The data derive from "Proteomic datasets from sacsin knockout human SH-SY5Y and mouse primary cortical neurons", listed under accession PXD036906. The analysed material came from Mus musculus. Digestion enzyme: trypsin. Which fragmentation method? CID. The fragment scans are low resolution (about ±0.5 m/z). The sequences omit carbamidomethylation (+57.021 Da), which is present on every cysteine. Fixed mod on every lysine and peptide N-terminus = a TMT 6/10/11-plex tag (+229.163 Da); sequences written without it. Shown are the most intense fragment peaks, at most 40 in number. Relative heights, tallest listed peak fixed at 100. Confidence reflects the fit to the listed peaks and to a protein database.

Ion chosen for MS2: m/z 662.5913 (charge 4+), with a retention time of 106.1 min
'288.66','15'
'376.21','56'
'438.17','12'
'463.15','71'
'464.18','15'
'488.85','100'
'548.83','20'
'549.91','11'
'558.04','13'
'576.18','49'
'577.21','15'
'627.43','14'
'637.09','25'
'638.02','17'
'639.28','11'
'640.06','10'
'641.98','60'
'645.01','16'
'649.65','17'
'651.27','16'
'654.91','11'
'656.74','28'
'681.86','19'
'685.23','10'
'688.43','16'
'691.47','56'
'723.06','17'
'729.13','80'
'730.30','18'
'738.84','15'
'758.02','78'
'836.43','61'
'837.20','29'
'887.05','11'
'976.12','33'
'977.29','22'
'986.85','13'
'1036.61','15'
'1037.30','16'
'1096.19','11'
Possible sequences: {"EDQCLTPEAWNVDQGVISK": "90%"}
PTMs: only the fixed ones
Matched intensity: 37%
Cleavages seen: 8 of 18
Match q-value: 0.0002
Protein match: Striatin (Strn, O55106)
Protein's organism: Mus musculus
Observed mass: 2646.336 Da
Stretches of unproven order: E1-L5, P7-E8, W10-G15
Assigned peaks: 376.21 y1; 463.15 y2; 576.18 y3; 288.66 y3^2; 723.06 y11^2; 836.43 y13^2; 887.05 y14^2; 976.12 b6; 637.09 b9^2; 986.85 b15^2; 1036.61 b16^2; 464.18 y2 isotope; 577.21 y3 isotope; 977.29 b6 isotope